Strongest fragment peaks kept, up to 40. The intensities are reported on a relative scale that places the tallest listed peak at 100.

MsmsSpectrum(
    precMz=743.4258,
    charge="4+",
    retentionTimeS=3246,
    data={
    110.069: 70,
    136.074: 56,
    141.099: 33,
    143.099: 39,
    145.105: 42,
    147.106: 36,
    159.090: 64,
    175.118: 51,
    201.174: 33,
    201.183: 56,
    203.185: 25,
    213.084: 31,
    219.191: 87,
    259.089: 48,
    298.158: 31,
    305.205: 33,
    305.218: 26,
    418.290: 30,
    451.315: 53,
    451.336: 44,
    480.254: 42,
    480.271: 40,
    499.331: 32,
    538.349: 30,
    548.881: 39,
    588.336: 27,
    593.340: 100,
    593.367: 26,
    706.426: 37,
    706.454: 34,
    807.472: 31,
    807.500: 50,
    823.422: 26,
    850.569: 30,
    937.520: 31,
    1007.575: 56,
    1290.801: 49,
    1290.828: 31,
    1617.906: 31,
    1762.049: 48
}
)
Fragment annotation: 110.069: imm H; 159.090: imm W; 175.118: y1; 480.254: y4; 499.331: b3^2+; 548.881: b4^2+; 593.340: y5; 706.426: y6; 807.472: y7; 1290.801: b6; 1762.049: b10
Candidate: (+304.21)-K(+304.21)IFVHGLGWDTTAETLISAFR
Posterior probability: 0.90
PTMs: an iTRAQ 8-plex tag on the N-terminus and an iTRAQ 8-plex tag on K1 | Formula: C124[13C]14H216N34[15N]2O36 | Monoisotopic mass: 2969.6588 Da | Explained intensity: 34% | Backbone bonds with an ion: 9 of 20 | Protein match: RRM domain-containing protein (Ahy_B06g083775, A0A444YQM0) | Protein positions: 121-141 | Taxon: Arachis hypogaea | Neutral mass: 2969.674 Da | Order not fixed by the main ion series: K1-F3, H5-G6, L7-D10, T11-E14, S18-F20

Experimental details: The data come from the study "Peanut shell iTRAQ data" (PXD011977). Organism of origin: Arachis hypogaea. The sample: run type: fraction series; material: shell; extract: high-pH reversed-phase peptide fraction; itraq channels: mixed treatment conditions. Digestion: trypsin. The mass spectrometer was TripleTOF 5600.